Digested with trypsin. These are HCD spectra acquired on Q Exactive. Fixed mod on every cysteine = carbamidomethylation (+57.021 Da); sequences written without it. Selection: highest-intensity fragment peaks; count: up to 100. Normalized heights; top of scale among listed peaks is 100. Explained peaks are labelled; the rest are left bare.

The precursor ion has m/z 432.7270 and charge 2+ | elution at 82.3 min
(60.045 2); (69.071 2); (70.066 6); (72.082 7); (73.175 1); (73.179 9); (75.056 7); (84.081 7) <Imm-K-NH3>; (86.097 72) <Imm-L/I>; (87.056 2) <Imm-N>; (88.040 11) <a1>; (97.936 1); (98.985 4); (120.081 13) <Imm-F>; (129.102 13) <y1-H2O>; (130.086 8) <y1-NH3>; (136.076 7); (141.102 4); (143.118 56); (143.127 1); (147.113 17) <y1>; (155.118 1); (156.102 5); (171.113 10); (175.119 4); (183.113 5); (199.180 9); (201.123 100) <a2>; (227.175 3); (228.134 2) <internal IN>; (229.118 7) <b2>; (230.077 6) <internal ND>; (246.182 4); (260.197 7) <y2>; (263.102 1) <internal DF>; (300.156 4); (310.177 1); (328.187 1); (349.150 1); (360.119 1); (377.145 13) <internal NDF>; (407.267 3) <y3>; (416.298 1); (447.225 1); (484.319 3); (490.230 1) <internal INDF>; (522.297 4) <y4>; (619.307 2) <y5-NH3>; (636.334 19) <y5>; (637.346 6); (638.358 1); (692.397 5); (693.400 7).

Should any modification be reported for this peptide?
Modifications to report: none.

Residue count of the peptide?
It contains 7 residues.

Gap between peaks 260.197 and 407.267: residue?
The match is phenylalanine (F): gap 147.070, residue mass 147.068.

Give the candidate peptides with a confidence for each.
DINDFIK
Probability: 99%
Close rivals: none